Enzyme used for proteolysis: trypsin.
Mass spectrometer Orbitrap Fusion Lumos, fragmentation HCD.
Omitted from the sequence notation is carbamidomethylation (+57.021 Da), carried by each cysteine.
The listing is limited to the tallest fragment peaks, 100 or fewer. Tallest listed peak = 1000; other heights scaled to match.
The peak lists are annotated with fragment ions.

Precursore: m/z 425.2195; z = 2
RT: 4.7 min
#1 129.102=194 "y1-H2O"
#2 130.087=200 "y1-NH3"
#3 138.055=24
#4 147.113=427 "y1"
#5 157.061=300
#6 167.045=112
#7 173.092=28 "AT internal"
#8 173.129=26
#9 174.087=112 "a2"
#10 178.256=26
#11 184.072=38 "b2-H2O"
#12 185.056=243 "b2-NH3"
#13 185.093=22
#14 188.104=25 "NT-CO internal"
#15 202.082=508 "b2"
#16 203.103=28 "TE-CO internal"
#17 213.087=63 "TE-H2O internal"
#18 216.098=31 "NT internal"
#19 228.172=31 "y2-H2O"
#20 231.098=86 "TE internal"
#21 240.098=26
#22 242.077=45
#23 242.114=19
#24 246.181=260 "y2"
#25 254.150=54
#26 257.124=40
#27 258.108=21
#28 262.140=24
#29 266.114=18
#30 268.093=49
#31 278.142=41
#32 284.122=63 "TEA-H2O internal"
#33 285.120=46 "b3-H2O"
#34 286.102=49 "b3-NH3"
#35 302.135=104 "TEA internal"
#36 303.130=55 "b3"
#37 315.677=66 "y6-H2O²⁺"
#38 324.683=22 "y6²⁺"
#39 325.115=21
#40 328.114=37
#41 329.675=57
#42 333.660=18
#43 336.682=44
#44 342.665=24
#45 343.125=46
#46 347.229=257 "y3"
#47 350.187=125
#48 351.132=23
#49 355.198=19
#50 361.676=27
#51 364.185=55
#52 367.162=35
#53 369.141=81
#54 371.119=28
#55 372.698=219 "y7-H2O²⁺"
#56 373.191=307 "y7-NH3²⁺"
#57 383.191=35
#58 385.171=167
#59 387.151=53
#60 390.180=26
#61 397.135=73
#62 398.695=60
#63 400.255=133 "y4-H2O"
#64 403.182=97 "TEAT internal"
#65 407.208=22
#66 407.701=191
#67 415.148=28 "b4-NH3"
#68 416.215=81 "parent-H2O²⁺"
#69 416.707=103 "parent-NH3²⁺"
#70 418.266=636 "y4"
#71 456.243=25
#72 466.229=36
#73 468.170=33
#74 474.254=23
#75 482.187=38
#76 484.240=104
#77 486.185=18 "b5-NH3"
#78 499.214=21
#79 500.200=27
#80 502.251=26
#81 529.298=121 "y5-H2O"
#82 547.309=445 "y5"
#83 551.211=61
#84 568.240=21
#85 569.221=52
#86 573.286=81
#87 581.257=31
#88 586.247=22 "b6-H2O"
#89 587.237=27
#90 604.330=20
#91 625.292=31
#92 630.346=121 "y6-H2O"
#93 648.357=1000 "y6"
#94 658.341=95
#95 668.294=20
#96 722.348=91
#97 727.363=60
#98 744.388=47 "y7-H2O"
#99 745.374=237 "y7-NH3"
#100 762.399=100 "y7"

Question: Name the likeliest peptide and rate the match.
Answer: SNTEATVK 0.99